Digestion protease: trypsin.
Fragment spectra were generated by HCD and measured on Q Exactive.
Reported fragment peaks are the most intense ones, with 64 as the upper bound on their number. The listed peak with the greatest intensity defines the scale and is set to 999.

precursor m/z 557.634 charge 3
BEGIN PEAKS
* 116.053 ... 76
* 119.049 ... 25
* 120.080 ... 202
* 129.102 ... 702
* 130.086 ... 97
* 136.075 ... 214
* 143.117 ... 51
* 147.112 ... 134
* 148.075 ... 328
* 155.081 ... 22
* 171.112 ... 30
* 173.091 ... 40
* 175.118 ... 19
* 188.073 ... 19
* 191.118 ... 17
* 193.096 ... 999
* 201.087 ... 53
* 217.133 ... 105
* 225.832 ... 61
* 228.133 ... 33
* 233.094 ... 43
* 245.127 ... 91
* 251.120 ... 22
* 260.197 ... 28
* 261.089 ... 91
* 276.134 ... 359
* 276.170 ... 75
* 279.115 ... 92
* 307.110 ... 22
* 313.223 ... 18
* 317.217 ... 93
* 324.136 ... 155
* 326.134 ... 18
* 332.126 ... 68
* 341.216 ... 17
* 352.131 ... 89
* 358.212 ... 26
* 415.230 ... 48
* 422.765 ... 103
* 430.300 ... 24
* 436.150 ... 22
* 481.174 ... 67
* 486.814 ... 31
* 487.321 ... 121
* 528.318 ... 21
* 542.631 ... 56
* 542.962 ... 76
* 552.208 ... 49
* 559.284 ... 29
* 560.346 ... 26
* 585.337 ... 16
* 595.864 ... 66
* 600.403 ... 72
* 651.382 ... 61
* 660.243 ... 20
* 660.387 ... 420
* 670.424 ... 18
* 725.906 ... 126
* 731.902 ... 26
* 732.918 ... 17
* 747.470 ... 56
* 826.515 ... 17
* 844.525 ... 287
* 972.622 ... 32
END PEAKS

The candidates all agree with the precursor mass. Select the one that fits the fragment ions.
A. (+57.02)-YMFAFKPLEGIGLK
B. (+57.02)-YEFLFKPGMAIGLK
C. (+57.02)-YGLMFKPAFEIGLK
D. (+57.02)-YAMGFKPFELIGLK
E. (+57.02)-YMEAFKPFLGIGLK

E fits best.

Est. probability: 0.85
Peaks accounted for: y1 (147.112) | y2 (260.197) | y3 (317.217) | y4 (430.300) | y5 (487.321) | y6 (600.403) | y7 (747.470) | y8 (844.525) | y8++ (422.765) | y9 (972.622) | y9++ (486.814) | y10++ (560.346) | y11++ (595.864) | y12++ (660.387) | y13++ (725.906) | b2 (352.131) | b3 (481.174) | b4 (552.208) | y1-H2O (129.102) | y1-NH3 (130.086) | y12-H2O++ (651.382) | a1 (193.096) | a2 (324.136) | int(LG-CO) (143.117) | int(LG) (171.112) | int(EA-CO) (173.091) | int(EA) (201.087) | int(PF-CO) (217.133) | int(GIG) (228.133) | int(ME-CO) (233.094) | int(PF) (245.127) | int(ME) (261.089) | int(FK) (276.170) | int(MEA) (332.126) | int(LGIG) (341.216) | int(PFL) (358.212) | int(PFLG) (415.230) | int(PFLGI) (528.318) | int(PFLGIG) (585.337) | immonium F (120.080) | immonium Y (136.075)